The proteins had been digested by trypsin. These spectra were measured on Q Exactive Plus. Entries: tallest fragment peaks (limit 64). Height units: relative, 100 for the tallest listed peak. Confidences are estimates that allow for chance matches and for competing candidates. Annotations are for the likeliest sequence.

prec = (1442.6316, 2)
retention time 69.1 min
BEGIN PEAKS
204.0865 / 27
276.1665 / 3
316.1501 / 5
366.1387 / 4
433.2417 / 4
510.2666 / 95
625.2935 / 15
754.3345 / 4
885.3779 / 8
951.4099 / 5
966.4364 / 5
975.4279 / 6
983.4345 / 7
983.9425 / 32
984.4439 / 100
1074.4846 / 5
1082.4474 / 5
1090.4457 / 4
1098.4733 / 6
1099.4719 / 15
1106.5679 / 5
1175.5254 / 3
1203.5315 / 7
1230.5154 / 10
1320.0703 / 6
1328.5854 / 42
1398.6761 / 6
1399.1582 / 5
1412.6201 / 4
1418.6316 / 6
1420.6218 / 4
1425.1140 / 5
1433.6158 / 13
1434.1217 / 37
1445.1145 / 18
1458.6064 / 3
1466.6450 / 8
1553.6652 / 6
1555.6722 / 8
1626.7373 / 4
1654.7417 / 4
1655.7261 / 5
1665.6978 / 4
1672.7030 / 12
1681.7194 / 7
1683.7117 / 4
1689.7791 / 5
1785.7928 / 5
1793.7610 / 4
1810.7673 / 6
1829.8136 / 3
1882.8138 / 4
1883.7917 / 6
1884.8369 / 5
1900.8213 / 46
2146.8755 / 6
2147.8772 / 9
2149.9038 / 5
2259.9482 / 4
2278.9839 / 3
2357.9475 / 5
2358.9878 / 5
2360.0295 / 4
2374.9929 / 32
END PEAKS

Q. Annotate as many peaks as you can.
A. {"y2+": 276.1665, "y4+": 510.2666, "y5+": 625.2935, "y6+": 754.3345, "y7+": 885.3779, "y8+": 984.4439, "y9+": 1099.4719, "y10+": 1230.5154, "y12+": 1466.6450, "y13+": 1553.6652, "y14+": 1681.7194, "y15+": 1810.7673, "y16++": 983.9425, "y18++": 1098.4733, "y22++": 1328.5854, "b3+": 316.1501, "b9+": 1074.4846, "b10+": 1203.5315, "b12+": 1418.6316, "b13+": 1555.6722, "b14+": 1654.7417, "b15+": 1785.7928, "b16+": 1900.8213, "b19+": 2259.9482, "b20+": 2374.9929, "y8-H2O+": 966.4364, "y9-NH3+": 1082.4474, "y15-NH3+": 1793.7610, "y16-NH3++": 975.4279, "y22-NH3++": 1320.0703, "b16-H2O+": 1882.8138, "b16-NH3+": 1883.7917, "b20-NH3+": 2357.9475, "precursor-H2O++": 1433.6158, "precursor-NH3++": 1434.1217}

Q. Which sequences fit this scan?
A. IDSLMENDREQSHVMDVMEDSFTR (0.99)